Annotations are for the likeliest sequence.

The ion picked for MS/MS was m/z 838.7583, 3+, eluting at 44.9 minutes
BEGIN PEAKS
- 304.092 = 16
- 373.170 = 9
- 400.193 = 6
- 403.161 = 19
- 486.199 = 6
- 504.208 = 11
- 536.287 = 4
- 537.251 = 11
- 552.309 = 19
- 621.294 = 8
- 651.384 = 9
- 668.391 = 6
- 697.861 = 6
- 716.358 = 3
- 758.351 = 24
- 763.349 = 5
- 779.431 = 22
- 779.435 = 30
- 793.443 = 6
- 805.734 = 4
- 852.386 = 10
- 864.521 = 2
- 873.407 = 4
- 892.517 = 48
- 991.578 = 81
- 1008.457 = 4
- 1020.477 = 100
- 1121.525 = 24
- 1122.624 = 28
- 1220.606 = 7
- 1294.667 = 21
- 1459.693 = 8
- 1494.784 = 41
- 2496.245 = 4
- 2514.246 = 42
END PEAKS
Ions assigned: 1020.477 [y9]; 991.578 [b10]; 892.517 [b9]; 2514.246 [precursor]; 1494.784 [b15]; 779.435 [b8]; 1122.624 [b11]; 1121.525 [y10]; 1294.667 [b13]; 403.161 [VMGD internal]; 552.309 [b6]; 304.092 [MGD internal]; 537.251 [y4]; 852.386 [y7]; 651.384 [b7]; 373.170 [GDVT internal]; 621.294 [PASDLH internal]; 1220.606 [y11]; 400.193 [y3]; 805.734 [y23^3]; 864.521 [a9]
Top hit: VPLGANVQIVMGDVTPASDLHHPF (0.98)
Theoretical neutral mass: 2513.2737 Da
Mass error: -8.2 ppm
Cleavages seen: 13 of 23
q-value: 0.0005
Precursor neutral mass: 2513.253 Da

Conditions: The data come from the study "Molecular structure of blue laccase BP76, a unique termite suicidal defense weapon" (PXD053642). The sample material stems from Neocapritermes taracua. Purified BP76 reduced with TCEP, alkylated with chloroacetamide, digested with LysC then trypsin; nanoLC on C18 (5–35% ACN, 35 min) coupled to timsTOF SCP, positive-mode DDA PASEF. Sample conditions: material: purified blue laccase BP76 protein; extract: LysC and trypsin digest. The digesting enzyme was trypsin. Tandem mass spectra were obtained on timsTOF SCP.